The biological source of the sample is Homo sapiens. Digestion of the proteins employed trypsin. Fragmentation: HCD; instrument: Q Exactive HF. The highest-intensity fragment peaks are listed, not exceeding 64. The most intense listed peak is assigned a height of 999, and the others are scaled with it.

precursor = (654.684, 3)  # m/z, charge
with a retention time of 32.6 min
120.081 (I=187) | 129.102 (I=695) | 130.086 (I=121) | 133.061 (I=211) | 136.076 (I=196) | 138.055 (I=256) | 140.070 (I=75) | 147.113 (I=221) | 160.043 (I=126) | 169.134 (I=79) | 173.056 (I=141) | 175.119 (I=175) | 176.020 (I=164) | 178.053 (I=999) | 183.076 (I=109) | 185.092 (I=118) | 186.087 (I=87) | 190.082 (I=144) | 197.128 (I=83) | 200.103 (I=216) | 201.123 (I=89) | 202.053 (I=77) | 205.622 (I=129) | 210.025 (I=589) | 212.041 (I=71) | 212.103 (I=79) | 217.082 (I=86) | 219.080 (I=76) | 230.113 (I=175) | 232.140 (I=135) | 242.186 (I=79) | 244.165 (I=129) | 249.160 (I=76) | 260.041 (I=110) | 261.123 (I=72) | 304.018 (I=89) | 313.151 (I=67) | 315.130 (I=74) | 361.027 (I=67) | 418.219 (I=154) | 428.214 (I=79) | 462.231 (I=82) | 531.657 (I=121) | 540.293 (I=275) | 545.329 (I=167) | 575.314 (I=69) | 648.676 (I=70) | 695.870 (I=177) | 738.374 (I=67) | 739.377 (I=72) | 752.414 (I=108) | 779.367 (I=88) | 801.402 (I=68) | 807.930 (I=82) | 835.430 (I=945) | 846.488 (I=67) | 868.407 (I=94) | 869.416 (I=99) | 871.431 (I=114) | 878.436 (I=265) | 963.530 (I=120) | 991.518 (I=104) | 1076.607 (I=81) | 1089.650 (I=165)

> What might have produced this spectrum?
QTTQINAELKPYITEGR
Confidence: 99%
Runners-up: -

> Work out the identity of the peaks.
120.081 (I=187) unknown | 129.102 (I=695) unknown | 130.086 (I=121) unknown | 133.061 (I=211) unknown | 136.076 (I=196) Imm-Y | 138.055 (I=256) unknown | 140.070 (I=75) unknown | 147.113 (I=221) unknown | 160.043 (I=126) unknown | 169.134 (I=79) unknown | 173.056 (I=141) unknown | 175.119 (I=175) y1 | 176.020 (I=164) unknown | 178.053 (I=999) unknown | 183.076 (I=109) unknown | 185.092 (I=118) unknown | 186.087 (I=87) unknown | 190.082 (I=144) unknown | 197.128 (I=83) unknown | 200.103 (I=216) unknown | 201.123 (I=89) unknown | 202.053 (I=77) unknown | 205.622 (I=129) unknown | 210.025 (I=589) unknown | 212.041 (I=71) unknown | 212.103 (I=79) b2-H2O | 217.082 (I=86) unknown | 219.080 (I=76) unknown | 230.113 (I=175) b2 | 232.140 (I=135) y2 | 242.186 (I=79) unknown | 244.165 (I=129) unknown | 249.160 (I=76) unknown | 260.041 (I=110) unknown | 261.123 (I=72) unknown | 304.018 (I=89) unknown | 313.151 (I=67) b3-H2O | 315.130 (I=74) int. NAE | 361.027 (I=67) unknown | 418.219 (I=154) y7++ | 428.214 (I=79) int. INAE | 462.231 (I=82) y4 | 531.657 (I=121) unknown | 540.293 (I=275) unknown | 545.329 (I=167) unknown | 575.314 (I=69) y5 | 648.676 (I=70) parent-H2O+++ | 695.870 (I=177) y12++ | 738.374 (I=67) y6 | 739.377 (I=72) b7-H2O | 752.414 (I=108) y13++ | 779.367 (I=88) unknown | 801.402 (I=68) unknown | 807.930 (I=82) y14-NH3++ | 835.430 (I=945) y7 | 846.488 (I=67) unknown | 868.407 (I=94) b8-H2O | 869.416 (I=99) b8-H2O iso1 | 871.431 (I=114) unknown | 878.436 (I=265) unknown | 963.530 (I=120) y8 | 991.518 (I=104) unknown | 1076.607 (I=81) y9 | 1089.650 (I=165) unknown

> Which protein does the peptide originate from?
Oxidoreductase NAD-binding domain-containing protein 1 (OXNAD1, Q96HP4), residues 248 to 264.

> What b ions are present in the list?
b2.

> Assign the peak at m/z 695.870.
The peak at m/z 695.870 comes from y12++, that is, the last 12 residues (NAELKPYITEGR), charge 2+.